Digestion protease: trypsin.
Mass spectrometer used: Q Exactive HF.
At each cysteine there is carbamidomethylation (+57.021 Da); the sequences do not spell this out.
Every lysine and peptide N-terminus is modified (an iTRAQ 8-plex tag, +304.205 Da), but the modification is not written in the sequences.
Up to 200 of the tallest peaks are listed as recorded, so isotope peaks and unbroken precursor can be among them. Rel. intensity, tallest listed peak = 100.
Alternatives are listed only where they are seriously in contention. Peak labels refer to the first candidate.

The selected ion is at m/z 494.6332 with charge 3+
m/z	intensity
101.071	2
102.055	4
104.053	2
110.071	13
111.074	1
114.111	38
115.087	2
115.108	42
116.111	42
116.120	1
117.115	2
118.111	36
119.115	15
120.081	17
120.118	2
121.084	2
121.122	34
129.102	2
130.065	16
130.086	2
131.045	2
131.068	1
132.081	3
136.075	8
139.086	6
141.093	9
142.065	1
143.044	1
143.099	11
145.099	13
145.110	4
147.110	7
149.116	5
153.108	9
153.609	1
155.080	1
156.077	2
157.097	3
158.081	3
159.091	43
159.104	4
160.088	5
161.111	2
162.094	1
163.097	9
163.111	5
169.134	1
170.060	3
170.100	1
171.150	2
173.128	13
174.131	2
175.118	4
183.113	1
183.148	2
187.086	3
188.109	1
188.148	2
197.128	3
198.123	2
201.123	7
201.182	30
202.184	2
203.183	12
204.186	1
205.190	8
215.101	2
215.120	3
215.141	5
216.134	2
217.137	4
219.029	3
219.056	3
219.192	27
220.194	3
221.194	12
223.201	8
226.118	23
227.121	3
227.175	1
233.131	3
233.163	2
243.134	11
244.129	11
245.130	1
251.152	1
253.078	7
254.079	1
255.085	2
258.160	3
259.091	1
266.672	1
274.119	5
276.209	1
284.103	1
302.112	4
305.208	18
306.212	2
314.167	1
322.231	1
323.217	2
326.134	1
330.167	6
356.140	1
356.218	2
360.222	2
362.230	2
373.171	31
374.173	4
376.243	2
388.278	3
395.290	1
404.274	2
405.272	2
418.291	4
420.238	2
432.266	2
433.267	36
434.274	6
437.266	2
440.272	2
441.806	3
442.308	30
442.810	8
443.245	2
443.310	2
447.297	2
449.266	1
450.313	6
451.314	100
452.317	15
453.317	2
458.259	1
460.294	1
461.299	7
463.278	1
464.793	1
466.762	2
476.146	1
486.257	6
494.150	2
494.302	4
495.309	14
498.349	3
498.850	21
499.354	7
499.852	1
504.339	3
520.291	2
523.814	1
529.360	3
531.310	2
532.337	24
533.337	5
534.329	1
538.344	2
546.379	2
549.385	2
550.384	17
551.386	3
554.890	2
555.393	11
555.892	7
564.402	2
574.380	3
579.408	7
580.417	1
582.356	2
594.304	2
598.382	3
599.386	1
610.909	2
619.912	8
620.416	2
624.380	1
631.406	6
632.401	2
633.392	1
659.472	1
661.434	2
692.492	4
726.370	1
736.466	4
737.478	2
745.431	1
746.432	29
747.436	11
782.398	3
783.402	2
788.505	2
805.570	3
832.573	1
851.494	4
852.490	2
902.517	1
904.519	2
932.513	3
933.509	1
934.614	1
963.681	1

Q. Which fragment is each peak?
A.
- y1 +K, 451.314
- y2 +V, 550.384
- y3 +W, 736.466
- y4 +D, 851.494
- b1 +Q, 433.267
- b2 +V, 532.337
- b3 +V, 631.406
- b4 +D, 746.432
- b5 +W, 932.513
- y3-NH3++, 360.222
- a1, 405.272
- a2, 504.339
- a5, 904.519
- internal VVD, 314.167
- imm(Q), 101.071
- imm(W), 159.091
- reporter, 114.111
- reporter, 115.108
- reporter, 116.111
- reporter, 116.120
- reporter, 117.115
- reporter, 118.111
- reporter, 119.115
- reporter, 120.118
- reporter, 121.122
- b1 isotope, 434.274
- y1 isotope, 452.317
- y1 2nd isotope, 453.317
- b2 isotope, 533.337
- y2 isotope, 551.386
- b4 isotope, 747.436
- y4 isotope, 852.490
- b5 isotope, 933.509

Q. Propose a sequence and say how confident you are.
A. {"QVVDWVK": "99%"}

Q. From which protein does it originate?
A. carbonyl reductase (NADPH) (C7M84_021111, A0A423SAA1), residues 312 to 318 (shared; other genes: 2).